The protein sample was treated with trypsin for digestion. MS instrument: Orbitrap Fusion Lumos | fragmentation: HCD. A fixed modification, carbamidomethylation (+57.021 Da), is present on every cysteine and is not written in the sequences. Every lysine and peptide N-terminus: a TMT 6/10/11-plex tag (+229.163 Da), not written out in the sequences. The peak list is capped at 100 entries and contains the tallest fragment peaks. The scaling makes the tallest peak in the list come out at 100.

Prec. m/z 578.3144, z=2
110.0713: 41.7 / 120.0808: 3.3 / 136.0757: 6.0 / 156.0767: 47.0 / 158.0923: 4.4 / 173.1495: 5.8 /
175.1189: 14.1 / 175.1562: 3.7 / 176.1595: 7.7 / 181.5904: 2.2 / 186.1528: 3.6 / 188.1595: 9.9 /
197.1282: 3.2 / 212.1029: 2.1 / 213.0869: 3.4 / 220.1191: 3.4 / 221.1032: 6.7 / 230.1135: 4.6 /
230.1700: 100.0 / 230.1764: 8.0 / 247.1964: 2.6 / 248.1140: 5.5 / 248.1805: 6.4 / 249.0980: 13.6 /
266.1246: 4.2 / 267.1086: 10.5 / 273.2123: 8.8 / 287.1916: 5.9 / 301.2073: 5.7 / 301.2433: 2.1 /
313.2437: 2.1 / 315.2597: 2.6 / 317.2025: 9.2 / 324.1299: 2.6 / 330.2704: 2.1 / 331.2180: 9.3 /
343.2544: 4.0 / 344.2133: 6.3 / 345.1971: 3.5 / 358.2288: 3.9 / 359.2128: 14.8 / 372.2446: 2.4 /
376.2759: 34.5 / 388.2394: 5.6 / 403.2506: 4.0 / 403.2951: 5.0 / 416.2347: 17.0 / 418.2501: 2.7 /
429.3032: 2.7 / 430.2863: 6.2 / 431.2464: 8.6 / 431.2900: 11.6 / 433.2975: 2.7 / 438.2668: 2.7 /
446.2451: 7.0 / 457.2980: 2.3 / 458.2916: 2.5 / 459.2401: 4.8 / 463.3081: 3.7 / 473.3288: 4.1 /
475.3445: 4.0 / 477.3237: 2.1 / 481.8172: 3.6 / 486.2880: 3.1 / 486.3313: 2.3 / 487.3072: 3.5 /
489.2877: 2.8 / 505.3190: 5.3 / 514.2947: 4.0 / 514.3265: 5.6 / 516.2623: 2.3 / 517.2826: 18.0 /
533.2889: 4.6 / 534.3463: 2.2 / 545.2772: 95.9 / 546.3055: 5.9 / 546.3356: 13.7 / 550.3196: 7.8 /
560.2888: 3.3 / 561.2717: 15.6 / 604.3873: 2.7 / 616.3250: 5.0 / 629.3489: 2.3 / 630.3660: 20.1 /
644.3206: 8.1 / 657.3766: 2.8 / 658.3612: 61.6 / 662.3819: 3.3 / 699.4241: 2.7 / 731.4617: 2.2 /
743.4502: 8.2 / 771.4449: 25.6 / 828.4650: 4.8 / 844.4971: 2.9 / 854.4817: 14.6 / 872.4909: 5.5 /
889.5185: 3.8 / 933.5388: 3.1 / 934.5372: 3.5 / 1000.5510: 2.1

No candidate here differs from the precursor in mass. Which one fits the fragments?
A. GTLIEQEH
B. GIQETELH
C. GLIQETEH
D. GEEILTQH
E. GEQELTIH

Result: D, GEEILTQH.

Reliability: very high, 99%
Marked peaks: y1 156.0767, b1 287.1916, b2 416.2347, b3 545.2772, b4 658.3612, b5 771.4449, b6 872.4909, b7 1000.5510, y2-H2O 266.1246, y2-NH3 267.1086, b6-H2O 854.4817, a2 388.2394, a3 517.2826, a4 630.3660, a5 743.4502, a6 844.4971, immonium H 110.0713, cleaved tag 230.1700